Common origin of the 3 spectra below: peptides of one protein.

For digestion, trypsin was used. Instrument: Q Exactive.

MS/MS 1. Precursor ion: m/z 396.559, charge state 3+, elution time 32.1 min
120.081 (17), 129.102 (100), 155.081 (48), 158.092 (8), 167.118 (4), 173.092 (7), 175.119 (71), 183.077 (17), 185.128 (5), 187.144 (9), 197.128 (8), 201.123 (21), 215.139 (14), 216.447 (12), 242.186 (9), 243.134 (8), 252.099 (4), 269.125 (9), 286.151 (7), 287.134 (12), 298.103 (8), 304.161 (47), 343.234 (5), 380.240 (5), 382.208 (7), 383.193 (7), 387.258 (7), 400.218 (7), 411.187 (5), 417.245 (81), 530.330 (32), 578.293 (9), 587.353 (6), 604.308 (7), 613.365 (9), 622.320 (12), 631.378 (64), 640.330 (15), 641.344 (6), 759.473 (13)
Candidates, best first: {"EADLKTLLER": 0.99}
Ions assigned: 175.119 = y1, 304.161 = y2, 417.245 = y3, 530.330 = y4, 631.378 = y5, 759.473 = y6, 380.240 = y6^2, 158.092 = y1-17, 286.151 = y2-18, 287.134 = y2-17, 400.218 = y3-17, 613.365 = y5-18, 183.077 = b2-18, 298.103 = b3-18, 411.187 = b4-18, 640.330 = b6-18, 173.092 = a2, 187.144 = internal TL-28, 197.128 = internal TL-18, 215.139 = internal TL, 242.186 = internal LK, 243.134 = internal LE, 343.234 = internal LKT

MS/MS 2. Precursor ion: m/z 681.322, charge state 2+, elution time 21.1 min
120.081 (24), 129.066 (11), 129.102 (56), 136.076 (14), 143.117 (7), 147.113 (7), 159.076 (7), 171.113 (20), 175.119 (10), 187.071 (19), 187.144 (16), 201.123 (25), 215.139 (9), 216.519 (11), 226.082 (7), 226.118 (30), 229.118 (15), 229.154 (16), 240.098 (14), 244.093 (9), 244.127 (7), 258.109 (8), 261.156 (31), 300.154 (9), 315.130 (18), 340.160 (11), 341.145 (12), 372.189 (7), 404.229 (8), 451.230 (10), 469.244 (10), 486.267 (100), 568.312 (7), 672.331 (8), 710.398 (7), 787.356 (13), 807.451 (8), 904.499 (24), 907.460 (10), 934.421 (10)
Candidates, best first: {"IGEQFDADPQNK": 0.99}
Ions assigned: 147.113 = y1, 261.156 = y2, 486.267 = y4, 672.331 = y6, 787.356 = y7, 934.421 = y8, 171.113 = b2, 300.154 = b3, 129.102 = y1-18, 244.127 = y2-17, 372.189 = y3-17, 469.244 = y4-17, 143.117 = a2, 315.130 = internal GEQ, 340.160 = internal PQN, 341.145 = internal DPQ, 120.081 = F immonium

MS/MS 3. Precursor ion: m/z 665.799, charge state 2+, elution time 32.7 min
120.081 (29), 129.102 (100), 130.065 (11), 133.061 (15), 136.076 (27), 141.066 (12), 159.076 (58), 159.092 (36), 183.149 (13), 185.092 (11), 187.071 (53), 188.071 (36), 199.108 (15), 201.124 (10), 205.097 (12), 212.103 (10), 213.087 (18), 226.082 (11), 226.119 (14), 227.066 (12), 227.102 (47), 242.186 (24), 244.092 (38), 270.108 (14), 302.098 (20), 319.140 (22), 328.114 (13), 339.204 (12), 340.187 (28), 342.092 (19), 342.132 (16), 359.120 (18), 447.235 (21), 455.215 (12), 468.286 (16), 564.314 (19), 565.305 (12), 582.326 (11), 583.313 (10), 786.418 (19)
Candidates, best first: {"DADQDPELKNW": 0.99}
Ions assigned: 205.097 = y1, 319.140 = y2, 447.235 = y3, 786.418 = y6, 187.071 = b2, 302.098 = b3, 159.076 = a2, 340.187 = internal PEL, 342.132 = internal DPE, 359.120 = internal DQD, 455.215 = internal DPEL, 582.326 = internal PELKN, 159.092 = W immonium

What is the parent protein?
Uncharacterized protein (AA0117_g10769, A0A177DVY5, Alternaria alternata).

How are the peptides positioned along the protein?
EADLKTLLER (366-375), DADQDPELKNW (395-405), IGEQFDADPQNK (461-472).

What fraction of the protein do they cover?
33 of 992 amino acid residues (3%).